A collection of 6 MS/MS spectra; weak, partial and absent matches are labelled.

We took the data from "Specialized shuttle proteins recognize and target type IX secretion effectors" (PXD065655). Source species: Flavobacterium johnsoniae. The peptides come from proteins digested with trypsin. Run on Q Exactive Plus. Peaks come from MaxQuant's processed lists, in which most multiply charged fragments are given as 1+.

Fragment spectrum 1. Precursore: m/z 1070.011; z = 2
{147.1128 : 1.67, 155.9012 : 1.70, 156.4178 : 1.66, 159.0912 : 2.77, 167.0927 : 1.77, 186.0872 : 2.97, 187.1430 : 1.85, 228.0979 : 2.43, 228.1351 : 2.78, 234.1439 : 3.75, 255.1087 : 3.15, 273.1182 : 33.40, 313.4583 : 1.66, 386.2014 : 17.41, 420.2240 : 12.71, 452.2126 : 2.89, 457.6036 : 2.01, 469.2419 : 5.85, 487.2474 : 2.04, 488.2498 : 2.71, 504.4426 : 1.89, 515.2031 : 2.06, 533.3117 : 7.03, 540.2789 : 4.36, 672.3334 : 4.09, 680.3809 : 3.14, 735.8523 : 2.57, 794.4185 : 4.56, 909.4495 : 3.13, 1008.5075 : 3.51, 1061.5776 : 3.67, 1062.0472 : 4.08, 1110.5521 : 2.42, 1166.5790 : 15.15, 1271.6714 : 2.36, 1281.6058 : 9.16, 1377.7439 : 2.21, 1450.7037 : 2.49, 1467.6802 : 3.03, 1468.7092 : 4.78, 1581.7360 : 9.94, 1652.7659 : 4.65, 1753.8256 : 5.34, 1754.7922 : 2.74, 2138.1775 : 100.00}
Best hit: (cam)-TNLTANWDGTVDNFIWSK
Confidence: 0.70
Peak assignments:
{147.1128 : 1.67 = y1, 155.9012 : 1.70 = ?, 156.4178 : 1.66 = ?, 159.0912 : 2.77 = W immonium, 167.0927 : 1.77 = ?, 186.0872 : 2.97 = int AN, 187.1430 : 1.85 = ?, 228.0979 : 2.43 = ?, 228.1351 : 2.78 = int NL, 234.1439 : 3.75 = y2, 255.1087 : 3.15 = b2-H2O, 273.1182 : 33.40 = b2, 313.4583 : 1.66 = ?, 386.2014 : 17.41 = b3, 420.2240 : 12.71 = y3, 452.2126 : 2.89 = ?, 457.6036 : 2.01 = ?, 469.2419 : 5.85 = b4-H2O, 487.2474 : 2.04 = b4, 488.2498 : 2.71 = ?, 504.4426 : 1.89 = ?, 515.2031 : 2.06 = ?, 533.3117 : 7.03 = y4, 540.2789 : 4.36 = b5-H2O, 672.3334 : 4.09 = b6, 680.3809 : 3.14 = y5, 735.8523 : 2.57 = ?, 794.4185 : 4.56 = y6, 909.4495 : 3.13 = y7, 1008.5075 : 3.51 = y8, 1061.5776 : 3.67 = ?, 1062.0472 : 4.08 = ?, 1110.5521 : 2.42 = ?, 1166.5790 : 15.15 = y10, 1271.6714 : 2.36 = ?, 1281.6058 : 9.16 = y11, 1377.7439 : 2.21 = ?, 1450.7037 : 2.49 = ?, 1467.6802 : 3.03 = y12, 1468.7092 : 4.78 = ?, 1581.7360 : 9.94 = y13, 1652.7659 : 4.65 = y14, 1753.8256 : 5.34 = y15, 1754.7922 : 2.74 = ?, 2138.1775 : 100.00 = ?}

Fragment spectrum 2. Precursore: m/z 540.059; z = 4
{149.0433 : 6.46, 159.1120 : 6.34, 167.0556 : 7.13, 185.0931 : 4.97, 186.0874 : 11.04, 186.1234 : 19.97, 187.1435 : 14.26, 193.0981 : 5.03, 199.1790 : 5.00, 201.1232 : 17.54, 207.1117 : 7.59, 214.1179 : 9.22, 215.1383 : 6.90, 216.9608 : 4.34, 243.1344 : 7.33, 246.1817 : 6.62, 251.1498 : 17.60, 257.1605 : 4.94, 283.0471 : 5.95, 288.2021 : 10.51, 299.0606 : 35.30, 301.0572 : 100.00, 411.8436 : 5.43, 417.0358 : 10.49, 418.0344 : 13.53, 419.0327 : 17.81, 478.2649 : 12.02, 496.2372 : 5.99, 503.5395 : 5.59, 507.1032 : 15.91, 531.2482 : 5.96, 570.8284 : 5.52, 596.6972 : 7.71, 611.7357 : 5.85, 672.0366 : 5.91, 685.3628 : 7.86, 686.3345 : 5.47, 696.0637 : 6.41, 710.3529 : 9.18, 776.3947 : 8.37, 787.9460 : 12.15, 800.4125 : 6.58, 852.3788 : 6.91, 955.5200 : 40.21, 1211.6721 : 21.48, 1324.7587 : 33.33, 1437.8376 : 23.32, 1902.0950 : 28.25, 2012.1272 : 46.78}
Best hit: AGQNVLHILAGKPNQAE(cam)IVK
Confidence: 0.35
Peak assignments:
{149.0433 : 6.46 = ?, 159.1120 : 6.34 = ?, 167.0556 : 7.13 = ?, 185.0931 : 4.97 = ?, 186.0874 : 11.04 = ?, 186.1234 : 19.97 = ?, 187.1435 : 14.26 = ?, 193.0981 : 5.03 = ?, 199.1790 : 5.00 = ?, 201.1232 : 17.54 = ?, 207.1117 : 7.59 = ?, 214.1179 : 9.22 = ?, 215.1383 : 6.90 = ?, 216.9608 : 4.34 = ?, 243.1344 : 7.33 = ?, 246.1817 : 6.62 = y2, 251.1498 : 17.60 = ?, 257.1605 : 4.94 = int AGK, 283.0471 : 5.95 = ?, 288.2021 : 10.51 = ?, 299.0606 : 35.30 = ?, 301.0572 : 100.00 = ?, 411.8436 : 5.43 = ?, 417.0358 : 10.49 = ?, 418.0344 : 13.53 = ?, 419.0327 : 17.81 = ?, 478.2649 : 12.02 = y8++, 496.2372 : 5.99 = ?, 503.5395 : 5.59 = ?, 507.1032 : 15.91 = ?, 531.2482 : 5.96 = ?, 570.8284 : 5.52 = y10++, 596.6972 : 7.71 = ?, 611.7357 : 5.85 = ?, 672.0366 : 5.91 = ?, 685.3628 : 7.86 = ?, 686.3345 : 5.47 = ?, 696.0637 : 6.41 = y19+++, 710.3529 : 9.18 = ?, 776.3947 : 8.37 = ?, 787.9460 : 12.15 = y14++, 800.4125 : 6.58 = ?, 852.3788 : 6.91 = ?, 955.5200 : 40.21 = y8, 1211.6721 : 21.48 = y11, 1324.7587 : 33.33 = y12, 1437.8376 : 23.32 = y13, 1902.0950 : 28.25 = ?, 2012.1272 : 46.78 = y18-NH3}

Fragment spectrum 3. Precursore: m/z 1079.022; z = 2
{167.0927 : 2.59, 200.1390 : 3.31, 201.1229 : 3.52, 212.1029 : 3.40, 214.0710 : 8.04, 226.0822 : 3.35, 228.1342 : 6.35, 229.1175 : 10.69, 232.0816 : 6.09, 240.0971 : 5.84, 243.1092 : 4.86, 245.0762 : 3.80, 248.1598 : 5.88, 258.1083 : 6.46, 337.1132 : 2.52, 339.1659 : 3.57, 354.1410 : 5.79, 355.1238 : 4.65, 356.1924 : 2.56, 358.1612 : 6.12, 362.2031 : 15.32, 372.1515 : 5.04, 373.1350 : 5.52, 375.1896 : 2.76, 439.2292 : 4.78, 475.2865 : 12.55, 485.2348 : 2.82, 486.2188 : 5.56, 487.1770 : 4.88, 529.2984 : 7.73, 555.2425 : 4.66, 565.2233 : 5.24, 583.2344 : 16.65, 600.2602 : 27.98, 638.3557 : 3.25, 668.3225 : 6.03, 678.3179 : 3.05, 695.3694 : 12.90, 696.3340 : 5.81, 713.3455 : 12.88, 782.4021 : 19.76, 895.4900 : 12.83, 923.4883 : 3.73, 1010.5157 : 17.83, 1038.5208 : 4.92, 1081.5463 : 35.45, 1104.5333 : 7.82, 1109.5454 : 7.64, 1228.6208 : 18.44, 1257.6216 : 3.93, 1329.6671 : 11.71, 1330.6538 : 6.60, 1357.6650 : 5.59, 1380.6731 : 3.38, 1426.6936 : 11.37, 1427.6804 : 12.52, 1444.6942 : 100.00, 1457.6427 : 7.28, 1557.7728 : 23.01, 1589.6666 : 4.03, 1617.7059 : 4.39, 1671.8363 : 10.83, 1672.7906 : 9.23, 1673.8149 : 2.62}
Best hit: LDEQNIS(fo)TFADLSGYINTK
Confidence: 0.80
Other possibilities: LDEQNIST(fo)FADLSGYINTK - 0.10
The peaks do not settle the modification site.
Peak assignments (first sequence):
{167.0927 : 2.59 = ?, 200.1390 : 3.31 = int NI-CO, 201.1229 : 3.52 = a2, 212.1029 : 3.40 = ?, 214.0710 : 8.04 = ?, 226.0822 : 3.35 = ?, 228.1342 : 6.35 = int NI, 229.1175 : 10.69 = b2, 232.0816 : 6.09 = ?, 240.0971 : 5.84 = int EQ-H2O, 243.1092 : 4.86 = int QN, 245.0762 : 3.80 = int DE, 248.1598 : 5.88 = y2, 258.1083 : 6.46 = int EQ, 337.1132 : 2.52 = ?, 339.1659 : 3.57 = ?, 354.1410 : 5.79 = int EQN-H2O, 355.1238 : 4.65 = int DEQ-H2O, 356.1924 : 2.56 = int QNI, 358.1612 : 6.12 = b3, 362.2031 : 15.32 = y3, 372.1515 : 5.04 = int EQN, 373.1350 : 5.52 = int DEQ, 375.1896 : 2.76 = ?, 439.2292 : 4.78 = ?, 475.2865 : 12.55 = y4, 485.2348 : 2.82 = int EQNI, 486.2188 : 5.56 = b4, 487.1770 : 4.88 = int DEQN, 529.2984 : 7.73 = ?, 555.2425 : 4.66 = ?, 565.2233 : 5.24 = ?, 583.2344 : 16.65 = b5-NH3, 600.2602 : 27.98 = b5, 638.3557 : 3.25 = y5, 668.3225 : 6.03 = ?, 678.3179 : 3.05 = ?, 695.3694 : 12.90 = y6, 696.3340 : 5.81 = ?, 713.3455 : 12.88 = b6, 782.4021 : 19.76 = y7, 895.4900 : 12.83 = y8, 923.4883 : 3.73 = ?, 1010.5157 : 17.83 = y9, 1038.5208 : 4.92 = ?, 1081.5463 : 35.45 = y10, 1104.5333 : 7.82 = ?, 1109.5454 : 7.64 = ?, 1228.6208 : 18.44 = y11, 1257.6216 : 3.93 = ?, 1329.6671 : 11.71 = y12, 1330.6538 : 6.60 = ?, 1357.6650 : 5.59 = ?, 1380.6731 : 3.38 = ?, 1426.6936 : 11.37 = y13-H2O, 1427.6804 : 12.52 = y13-NH3, 1444.6942 : 100.00 = y13, 1457.6427 : 7.28 = ?, 1557.7728 : 23.01 = y14, 1589.6666 : 4.03 = ?, 1617.7059 : 4.39 = ?, 1671.8363 : 10.83 = y15, 1672.7906 : 9.23 = ?, 1673.8149 : 2.62 = ?}

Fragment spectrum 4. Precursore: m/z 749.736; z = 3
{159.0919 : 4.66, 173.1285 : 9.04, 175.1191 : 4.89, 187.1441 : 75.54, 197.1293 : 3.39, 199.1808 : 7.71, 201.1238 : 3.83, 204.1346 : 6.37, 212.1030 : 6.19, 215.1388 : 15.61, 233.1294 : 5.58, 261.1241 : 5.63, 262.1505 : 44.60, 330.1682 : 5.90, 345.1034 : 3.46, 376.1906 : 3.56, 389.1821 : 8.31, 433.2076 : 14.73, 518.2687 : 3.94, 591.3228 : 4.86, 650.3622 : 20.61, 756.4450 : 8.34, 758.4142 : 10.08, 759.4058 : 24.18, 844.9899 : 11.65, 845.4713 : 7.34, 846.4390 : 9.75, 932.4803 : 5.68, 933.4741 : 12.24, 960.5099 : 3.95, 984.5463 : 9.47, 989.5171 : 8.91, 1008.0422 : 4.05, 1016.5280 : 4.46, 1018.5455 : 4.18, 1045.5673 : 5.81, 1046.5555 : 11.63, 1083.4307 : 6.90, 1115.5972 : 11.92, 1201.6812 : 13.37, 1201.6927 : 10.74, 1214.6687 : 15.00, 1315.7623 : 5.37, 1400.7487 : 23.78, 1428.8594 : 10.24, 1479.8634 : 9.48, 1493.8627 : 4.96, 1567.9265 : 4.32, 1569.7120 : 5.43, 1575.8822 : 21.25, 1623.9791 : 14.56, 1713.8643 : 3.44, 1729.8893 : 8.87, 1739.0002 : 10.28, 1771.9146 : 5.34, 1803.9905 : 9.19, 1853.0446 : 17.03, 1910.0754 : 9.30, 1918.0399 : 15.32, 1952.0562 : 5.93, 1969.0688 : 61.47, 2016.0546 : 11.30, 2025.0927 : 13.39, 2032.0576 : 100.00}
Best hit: not identified

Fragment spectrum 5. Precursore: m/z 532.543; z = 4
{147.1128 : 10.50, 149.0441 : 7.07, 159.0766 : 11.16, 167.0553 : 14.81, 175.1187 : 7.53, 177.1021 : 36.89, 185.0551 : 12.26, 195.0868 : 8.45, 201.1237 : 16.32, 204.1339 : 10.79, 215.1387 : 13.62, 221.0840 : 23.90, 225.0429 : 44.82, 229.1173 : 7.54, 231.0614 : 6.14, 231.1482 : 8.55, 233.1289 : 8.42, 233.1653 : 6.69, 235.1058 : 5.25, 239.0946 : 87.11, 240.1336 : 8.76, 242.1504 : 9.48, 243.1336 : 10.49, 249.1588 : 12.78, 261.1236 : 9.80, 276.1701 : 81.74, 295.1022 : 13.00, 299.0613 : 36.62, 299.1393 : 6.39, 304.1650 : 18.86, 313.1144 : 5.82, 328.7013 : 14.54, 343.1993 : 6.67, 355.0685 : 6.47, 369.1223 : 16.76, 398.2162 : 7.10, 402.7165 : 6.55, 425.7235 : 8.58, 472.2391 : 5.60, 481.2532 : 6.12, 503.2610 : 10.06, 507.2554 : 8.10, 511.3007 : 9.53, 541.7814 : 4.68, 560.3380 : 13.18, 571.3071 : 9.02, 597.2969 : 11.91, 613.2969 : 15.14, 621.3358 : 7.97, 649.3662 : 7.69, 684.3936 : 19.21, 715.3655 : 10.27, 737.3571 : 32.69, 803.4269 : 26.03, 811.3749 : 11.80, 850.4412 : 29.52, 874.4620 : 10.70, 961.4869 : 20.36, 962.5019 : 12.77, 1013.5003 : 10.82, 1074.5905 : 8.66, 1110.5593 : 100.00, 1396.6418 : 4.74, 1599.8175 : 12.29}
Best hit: IQKPIFYYLSAGE(cam)GDIKK
Confidence: 0.30
Other possibilities: IQKPIFYYLSAGEGD(cam)IKK - 0.05
The peaks do not settle the modification site.
Peak assignments (first sequence):
{147.1128 : 10.50 = y1, 149.0441 : 7.07 = ?, 159.0766 : 11.16 = ?, 167.0553 : 14.81 = ?, 175.1187 : 7.53 = ?, 177.1021 : 36.89 = ?, 185.0551 : 12.26 = ?, 195.0868 : 8.45 = ?, 201.1237 : 16.32 = ?, 204.1339 : 10.79 = ?, 215.1387 : 13.62 = ?, 221.0840 : 23.90 = ?, 225.0429 : 44.82 = ?, 229.1173 : 7.54 = ?, 231.0614 : 6.14 = ?, 231.1482 : 8.55 = ?, 233.1289 : 8.42 = ?, 233.1653 : 6.69 = ?, 235.1058 : 5.25 = ?, 239.0946 : 87.11 = ?, 240.1336 : 8.76 = ?, 242.1504 : 9.48 = b2, 243.1336 : 10.49 = ?, 249.1588 : 12.78 = ?, 261.1236 : 9.80 = ?, 276.1701 : 81.74 = ?, 295.1022 : 13.00 = ?, 299.0613 : 36.62 = ?, 299.1393 : 6.39 = ?, 304.1650 : 18.86 = ?, 313.1144 : 5.82 = ?, 328.7013 : 14.54 = ?, 343.1993 : 6.67 = ?, 355.0685 : 6.47 = ?, 369.1223 : 16.76 = ?, 398.2162 : 7.10 = ?, 402.7165 : 6.55 = ?, 425.7235 : 8.58 = ?, 472.2391 : 5.60 = y9-H2O++, 481.2532 : 6.12 = y9++, 503.2610 : 10.06 = ?, 507.2554 : 8.10 = ?, 511.3007 : 9.53 = ?, 541.7814 : 4.68 = ?, 560.3380 : 13.18 = y5, 571.3071 : 9.02 = ?, 597.2969 : 11.91 = ?, 613.2969 : 15.14 = ?, 621.3358 : 7.97 = ?, 649.3662 : 7.69 = ?, 684.3936 : 19.21 = ?, 715.3655 : 10.27 = ?, 737.3571 : 32.69 = ?, 803.4269 : 26.03 = y7, 811.3749 : 11.80 = ?, 850.4412 : 29.52 = ?, 874.4620 : 10.70 = y8, 961.4869 : 20.36 = y9, 962.5019 : 12.77 = ?, 1013.5003 : 10.82 = ?, 1074.5905 : 8.66 = y10, 1110.5593 : 100.00 = ?, 1396.6418 : 4.74 = ?, 1599.8175 : 12.29 = ?}

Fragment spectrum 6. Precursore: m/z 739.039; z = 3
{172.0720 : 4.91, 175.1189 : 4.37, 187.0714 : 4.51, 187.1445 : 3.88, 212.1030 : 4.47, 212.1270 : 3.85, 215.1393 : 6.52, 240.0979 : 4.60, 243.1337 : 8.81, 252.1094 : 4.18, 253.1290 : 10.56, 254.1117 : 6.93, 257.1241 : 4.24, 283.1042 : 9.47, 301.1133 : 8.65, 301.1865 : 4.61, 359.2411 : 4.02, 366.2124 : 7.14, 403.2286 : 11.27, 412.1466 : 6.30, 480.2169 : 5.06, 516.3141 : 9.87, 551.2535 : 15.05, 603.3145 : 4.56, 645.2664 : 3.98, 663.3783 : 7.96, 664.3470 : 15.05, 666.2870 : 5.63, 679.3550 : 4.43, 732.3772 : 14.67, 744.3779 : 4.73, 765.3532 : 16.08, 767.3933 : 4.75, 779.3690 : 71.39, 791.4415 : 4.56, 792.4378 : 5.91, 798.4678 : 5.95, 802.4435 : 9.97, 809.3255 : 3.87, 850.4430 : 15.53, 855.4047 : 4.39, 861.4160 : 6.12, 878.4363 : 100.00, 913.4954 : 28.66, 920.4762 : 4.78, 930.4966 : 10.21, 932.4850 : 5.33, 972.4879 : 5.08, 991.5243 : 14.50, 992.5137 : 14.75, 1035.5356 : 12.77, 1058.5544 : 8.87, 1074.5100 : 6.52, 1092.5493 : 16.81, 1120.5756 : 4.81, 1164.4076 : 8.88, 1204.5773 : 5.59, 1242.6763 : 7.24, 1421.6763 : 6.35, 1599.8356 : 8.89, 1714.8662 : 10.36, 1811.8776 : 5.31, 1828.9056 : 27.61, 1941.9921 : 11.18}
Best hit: GSGTTETFTIRKM(ox)SGAIGVER selected as M+1
Confidence: 0.20
Other possibilities: ADFAFIGNETGGSRLFDKNR - 0.10
More than one peptide fits the precursor and some of the fragments.
Peak assignments (first sequence):
{172.0720 : 4.91 = ?, 175.1189 : 4.37 = y1, 187.0714 : 4.51 = ?, 187.1445 : 3.88 = ?, 212.1030 : 4.47 = ?, 212.1270 : 3.85 = ?, 215.1393 : 6.52 = ?, 240.0979 : 4.60 = ?, 243.1337 : 8.81 = ?, 252.1094 : 4.18 = ?, 253.1290 : 10.56 = ?, 254.1117 : 6.93 = ?, 257.1241 : 4.24 = ?, 283.1042 : 9.47 = ?, 301.1133 : 8.65 = ?, 301.1865 : 4.61 = ?, 359.2411 : 4.02 = ?, 366.2124 : 7.14 = ?, 403.2286 : 11.27 = y3, 412.1466 : 6.30 = ?, 480.2169 : 5.06 = ?, 516.3141 : 9.87 = ?, 551.2535 : 15.05 = ?, 603.3145 : 4.56 = ?, 645.2664 : 3.98 = ?, 663.3783 : 7.96 = ?, 664.3470 : 15.05 = ?, 666.2870 : 5.63 = ?, 679.3550 : 4.43 = ?, 732.3772 : 14.67 = ?, 744.3779 : 4.73 = ?, 765.3532 : 16.08 = ?, 767.3933 : 4.75 = ?, 779.3690 : 71.39 = ?, 791.4415 : 4.56 = ?, 792.4378 : 5.91 = ?, 798.4678 : 5.95 = ?, 802.4435 : 9.97 = ?, 809.3255 : 3.87 = ?, 850.4430 : 15.53 = ?, 855.4047 : 4.39 = ?, 861.4160 : 6.12 = ?, 878.4363 : 100.00 = ?, 913.4954 : 28.66 = ?, 920.4762 : 4.78 = ?, 930.4966 : 10.21 = ?, 932.4850 : 5.33 = ?, 972.4879 : 5.08 = ?, 991.5243 : 14.50 = ?, 992.5137 : 14.75 = ?, 1035.5356 : 12.77 = y19++, 1058.5544 : 8.87 = ?, 1074.5100 : 6.52 = ?, 1092.5493 : 16.81 = ?, 1120.5756 : 4.81 = ?, 1164.4076 : 8.88 = ?, 1204.5773 : 5.59 = ?, 1242.6763 : 7.24 = ?, 1421.6763 : 6.35 = ?, 1599.8356 : 8.89 = ?, 1714.8662 : 10.36 = ?, 1811.8776 : 5.31 = b18, 1828.9056 : 27.61 = ?, 1941.9921 : 11.18 = ?}